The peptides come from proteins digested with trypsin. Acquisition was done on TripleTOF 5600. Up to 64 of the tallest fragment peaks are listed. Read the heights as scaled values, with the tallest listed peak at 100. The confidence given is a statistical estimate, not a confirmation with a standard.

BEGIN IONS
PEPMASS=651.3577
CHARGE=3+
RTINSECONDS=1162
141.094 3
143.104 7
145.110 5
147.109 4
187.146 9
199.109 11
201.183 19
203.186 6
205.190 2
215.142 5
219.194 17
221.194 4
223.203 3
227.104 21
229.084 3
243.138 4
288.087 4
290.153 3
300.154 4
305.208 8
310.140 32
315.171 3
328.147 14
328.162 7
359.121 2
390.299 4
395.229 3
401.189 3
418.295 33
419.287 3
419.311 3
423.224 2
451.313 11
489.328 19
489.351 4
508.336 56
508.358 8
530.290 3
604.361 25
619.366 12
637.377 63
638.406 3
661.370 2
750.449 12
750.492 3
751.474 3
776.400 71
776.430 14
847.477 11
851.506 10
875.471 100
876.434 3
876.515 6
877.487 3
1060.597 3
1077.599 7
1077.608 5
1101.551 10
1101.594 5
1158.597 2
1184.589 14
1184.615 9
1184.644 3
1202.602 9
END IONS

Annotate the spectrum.
300.154 -> int. IEG, 305.208 -> whole tag, 310.140 -> int. PET-H2O, 328.147 -> int. PET, 390.299 -> a1, 418.295 -> b1, 451.313 -> y1, 489.328 -> b2, 508.336 -> y2, 530.290 -> y7-H2O^2+, 604.361 -> b3, 619.366 -> y3-H2O, 637.377 -> y3, 661.370 -> b4, 750.449 -> y4, 776.400 -> b5, 847.477 -> a6, 851.506 -> y5, 875.471 -> b6, 1060.597 -> y7-NH3, 1077.608 -> y7, 1101.551 -> b8, 1184.615 -> b9-H2O, 1202.602 -> b9

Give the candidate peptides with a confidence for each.
[+304.2054]-IAN[+0.9840]GDVPETIEGK[+304.2054] 99%

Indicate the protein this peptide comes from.
Clp R domain-containing protein (Ahy_A08g041178, A0A445C1V2), residues 352 to 364 (not unique: other genes encoding it, 4).

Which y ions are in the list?
y1, y2, y3, y4, y5 and y7.

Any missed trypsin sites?
No site was missed.